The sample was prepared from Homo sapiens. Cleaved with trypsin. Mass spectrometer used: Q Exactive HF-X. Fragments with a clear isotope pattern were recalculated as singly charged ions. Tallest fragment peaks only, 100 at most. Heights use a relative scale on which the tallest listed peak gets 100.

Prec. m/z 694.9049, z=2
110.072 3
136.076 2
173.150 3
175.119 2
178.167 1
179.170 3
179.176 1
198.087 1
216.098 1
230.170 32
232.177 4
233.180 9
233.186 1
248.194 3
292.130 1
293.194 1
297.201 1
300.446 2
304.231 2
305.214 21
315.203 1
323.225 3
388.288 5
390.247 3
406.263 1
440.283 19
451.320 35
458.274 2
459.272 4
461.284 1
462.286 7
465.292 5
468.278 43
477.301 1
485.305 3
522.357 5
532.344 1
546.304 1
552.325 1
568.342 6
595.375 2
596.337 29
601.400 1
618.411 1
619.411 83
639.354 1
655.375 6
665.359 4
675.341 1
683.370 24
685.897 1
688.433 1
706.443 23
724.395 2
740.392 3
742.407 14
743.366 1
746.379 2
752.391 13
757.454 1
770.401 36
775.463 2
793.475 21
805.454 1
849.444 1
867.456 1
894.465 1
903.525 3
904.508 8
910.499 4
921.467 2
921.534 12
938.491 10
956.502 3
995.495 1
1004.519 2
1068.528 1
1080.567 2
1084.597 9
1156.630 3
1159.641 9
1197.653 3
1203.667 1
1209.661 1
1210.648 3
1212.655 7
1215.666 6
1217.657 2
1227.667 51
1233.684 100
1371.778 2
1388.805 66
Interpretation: (tmtpro)-YQSSPAK(tmtpro)
How sure: high, 99%
PTMs: a TMTpro tag on the N-terminus and a TMTpro tag on K7
Backbone bonds with an ion: 6 of 6
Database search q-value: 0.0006
Precursor neutral mass: 1387.795 Da
Stretches of unproven order: none
Peaks accounted for:
y3 619.411
p 1388.805
b1 468.278
b4 770.401
y1 451.320
b2 596.337
b3 683.370
y4 706.443
y5 793.475
whole tag 305.214
a1 440.283
a4 742.407
b4-H2O 752.391
y6 921.534
b6 938.491
y6-NH3 904.508
a3 655.375
a2 568.342
y2 522.357
b3-H2O 665.359
a6 910.499
y6-H2O 903.525
Imm-Y 136.076
y5-H2O 775.463
b6-NH3 921.467
p-H2O²⁺ 685.897
b5-H2O 849.444
y4-H2O 688.433
y3-H2O 601.400
internal QS 216.098
internal QS-H2O 198.087
b5 867.456